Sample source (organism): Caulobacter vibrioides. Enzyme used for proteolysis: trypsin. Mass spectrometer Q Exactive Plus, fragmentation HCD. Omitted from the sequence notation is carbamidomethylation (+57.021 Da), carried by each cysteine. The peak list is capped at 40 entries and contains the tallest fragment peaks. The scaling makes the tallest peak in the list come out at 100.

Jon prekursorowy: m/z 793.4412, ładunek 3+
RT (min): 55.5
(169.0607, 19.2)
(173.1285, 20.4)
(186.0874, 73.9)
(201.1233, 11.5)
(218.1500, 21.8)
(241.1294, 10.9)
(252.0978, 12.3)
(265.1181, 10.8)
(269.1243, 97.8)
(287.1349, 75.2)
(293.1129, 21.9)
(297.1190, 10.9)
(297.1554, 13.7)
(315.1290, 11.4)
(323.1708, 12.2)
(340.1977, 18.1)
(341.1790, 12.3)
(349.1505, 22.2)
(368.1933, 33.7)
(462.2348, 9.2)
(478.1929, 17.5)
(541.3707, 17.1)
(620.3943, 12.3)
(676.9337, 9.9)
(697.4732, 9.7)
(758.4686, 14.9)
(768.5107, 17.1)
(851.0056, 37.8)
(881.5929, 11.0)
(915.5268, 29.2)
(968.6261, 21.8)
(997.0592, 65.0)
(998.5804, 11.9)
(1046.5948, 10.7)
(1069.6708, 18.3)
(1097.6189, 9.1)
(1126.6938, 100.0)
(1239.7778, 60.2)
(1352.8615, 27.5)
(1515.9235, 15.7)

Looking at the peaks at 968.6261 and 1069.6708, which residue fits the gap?
The observed gap, 101.0447, agrees with the residue mass of threonine (T), 101.0477.

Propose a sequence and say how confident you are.
ANTVYEGQYLLGTSIARPLIAK
How sure: 0.99

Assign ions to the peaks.
218.1500: y2
541.3707: y5
697.4732: y6
768.5107: y7
881.5929: y8
968.6261: y9
1069.6708: y10
1126.6938: y11
1239.7778: y12
620.3943: y12++
1352.8615: y13
676.9337: y13++
1515.9235: y14
758.4686: y14++
851.0056: y16++
915.5268: y17++
997.0592: y18++
1046.5948: y19++
186.0874: b2
287.1349: b3
201.1233: y2-NH3
169.0607: b2-NH3
269.1243: b3-H2O
368.1933: b4-H2O
265.1181: int. YE-CO
293.1129: int. YE
297.1190: int. EGQ-H2O
315.1290: int. EGQ
349.1505: int. GQY
462.2348: int. GQYL
478.1929: int. YEGQ

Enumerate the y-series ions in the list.
y2, y5, y6, y7, y8, y9, y10, y11, y12, y13, y14, y16, y17, y18 and y19.